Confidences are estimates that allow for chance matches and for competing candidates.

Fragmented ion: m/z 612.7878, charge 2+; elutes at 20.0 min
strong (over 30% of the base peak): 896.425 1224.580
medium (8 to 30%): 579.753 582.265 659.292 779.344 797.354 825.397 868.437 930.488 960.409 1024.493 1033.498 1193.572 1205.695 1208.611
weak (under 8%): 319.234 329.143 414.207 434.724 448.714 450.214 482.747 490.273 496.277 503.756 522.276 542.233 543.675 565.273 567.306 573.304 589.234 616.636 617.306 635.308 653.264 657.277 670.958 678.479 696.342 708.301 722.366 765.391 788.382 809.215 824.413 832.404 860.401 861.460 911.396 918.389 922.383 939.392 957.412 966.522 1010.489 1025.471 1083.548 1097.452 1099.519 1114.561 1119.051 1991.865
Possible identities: {"AEEAMKHVYF": "high"}
Elemental formula: C56H81N13O16S | Precursor mass error: -2.8 ppm | Cleavages seen: 5 of 9 | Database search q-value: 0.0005 | Taxon: Homo sapiens | Measured neutral mass: 1223.561 Da
Interpreted peaks: 329.143 (y2); 448.714 (b8^2+); 565.273 (y4); 779.344 (b7-H2O); 797.354 (b7); 824.413 (y6); 868.437 (a8); 896.425 (b8); 1024.493 (y8); 1224.580 (precursor)

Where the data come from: Biological source: Homo sapiens. The sample: material: pleural effusion cells; clinical group: epithelioid malignant pleural mesothelioma; extract: HLA class I peptides (W6/32 immunoprecipitation). The workflow contained no protease digestion step. Run on Bruker Daltonics timsTOF series.